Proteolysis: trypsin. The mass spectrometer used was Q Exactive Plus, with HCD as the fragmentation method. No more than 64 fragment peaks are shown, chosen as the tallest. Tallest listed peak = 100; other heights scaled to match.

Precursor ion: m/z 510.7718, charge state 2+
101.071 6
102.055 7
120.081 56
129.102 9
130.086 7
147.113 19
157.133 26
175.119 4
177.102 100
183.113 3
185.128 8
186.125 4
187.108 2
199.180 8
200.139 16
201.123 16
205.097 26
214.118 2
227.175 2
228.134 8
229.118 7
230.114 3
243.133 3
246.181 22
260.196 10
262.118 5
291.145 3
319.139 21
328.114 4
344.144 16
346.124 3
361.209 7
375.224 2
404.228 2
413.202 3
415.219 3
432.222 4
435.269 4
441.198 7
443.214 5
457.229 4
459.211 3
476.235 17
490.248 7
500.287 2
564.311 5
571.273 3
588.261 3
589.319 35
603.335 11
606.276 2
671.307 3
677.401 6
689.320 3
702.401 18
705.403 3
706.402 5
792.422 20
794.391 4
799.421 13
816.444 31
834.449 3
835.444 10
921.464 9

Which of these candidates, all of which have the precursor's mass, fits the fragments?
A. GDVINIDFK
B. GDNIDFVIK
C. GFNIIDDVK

GFNIIDDVK (C). Ion matches (b and y): 1 for A, 2 for B and 10 for C.

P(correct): 99%
Peak assignments:
* 120.08 = imm. F
* 129.10 = y1-H2O
* 130.09 = y1-NH3
* 147.11 = y1
* 177.10 = a2
* 199.18 = II-CO internal
* 200.14 = NI-CO internal
* 201.12 = ID-CO internal
* 205.10 = b2
* 227.18 = II internal
* 228.13 = NI internal
* 229.12 = ID internal
* 246.18 = y2
* 262.12 = FN internal
* 291.15 = a3
* 319.14 = b3
* 344.14 = IDD internal
* 361.21 = y3
* 404.23 = a4
* 432.22 = b4
* 443.21 = IDDV internal
* 457.23 = IIDD internal
* 459.21 = y4-NH3
* 476.24 = y4
* 589.32 = y5
* 702.40 = y6
* 799.42 = y7-NH3
* 816.44 = y7